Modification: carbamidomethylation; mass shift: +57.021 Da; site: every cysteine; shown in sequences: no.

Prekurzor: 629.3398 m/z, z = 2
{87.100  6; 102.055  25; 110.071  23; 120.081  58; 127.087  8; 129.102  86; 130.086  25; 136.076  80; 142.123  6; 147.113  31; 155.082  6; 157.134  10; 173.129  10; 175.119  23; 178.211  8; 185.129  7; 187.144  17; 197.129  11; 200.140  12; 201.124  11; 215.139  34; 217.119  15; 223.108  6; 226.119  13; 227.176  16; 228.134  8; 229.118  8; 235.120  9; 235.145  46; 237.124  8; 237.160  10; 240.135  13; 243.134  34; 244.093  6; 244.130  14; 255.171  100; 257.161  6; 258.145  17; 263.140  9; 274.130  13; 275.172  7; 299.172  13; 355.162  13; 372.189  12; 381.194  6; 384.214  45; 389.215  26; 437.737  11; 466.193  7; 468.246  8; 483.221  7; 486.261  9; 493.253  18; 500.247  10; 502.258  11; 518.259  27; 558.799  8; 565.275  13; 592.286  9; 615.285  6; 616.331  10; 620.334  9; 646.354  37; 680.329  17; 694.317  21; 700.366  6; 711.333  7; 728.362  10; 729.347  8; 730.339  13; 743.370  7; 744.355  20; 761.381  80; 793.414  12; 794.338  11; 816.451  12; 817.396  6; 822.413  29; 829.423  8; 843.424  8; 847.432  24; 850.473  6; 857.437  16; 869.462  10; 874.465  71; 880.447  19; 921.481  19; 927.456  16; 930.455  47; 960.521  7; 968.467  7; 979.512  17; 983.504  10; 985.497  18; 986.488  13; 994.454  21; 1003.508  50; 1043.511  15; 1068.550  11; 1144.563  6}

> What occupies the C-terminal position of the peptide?
K, that is, lysine.

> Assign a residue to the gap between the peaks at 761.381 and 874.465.
Gap: 113.084 | Match: leucine or isoleucine (L/I) | Residue mass: 113.084

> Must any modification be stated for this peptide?
Yes. Mods: acetylation on the N-terminus.

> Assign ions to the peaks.
imm. E = 102.055; y1-H2O = 129.102; y1-NH3 = 130.086; y1 = 147.113; y2-H2O = 200.140; y2-NH3 = 201.124; a2 = 227.176; b2-H2O = 237.160; b2 = 255.171; y5-NH3++ = 258.145; y7-H2O++ = 372.189; y7++ = 381.194; b3 = 384.214; y8++ = 437.737; y9-H2O++ = 493.253; y9++ = 502.258; precursor-H2O++ = 620.334; y7-H2O = 743.370; y7-NH3 = 744.355; y7 = 761.381; y8-NH3 = 857.437; y8 = 874.465; y9-H2O = 985.497; y9-NH3 = 986.488; y9 = 1003.508

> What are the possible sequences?
#1 [Acetyl]-IVELNDNSIAK [near certain]

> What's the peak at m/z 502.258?
mz=502.258; ion=y9++; description=the last 9 residues (ELNDNSIAK), charge 2+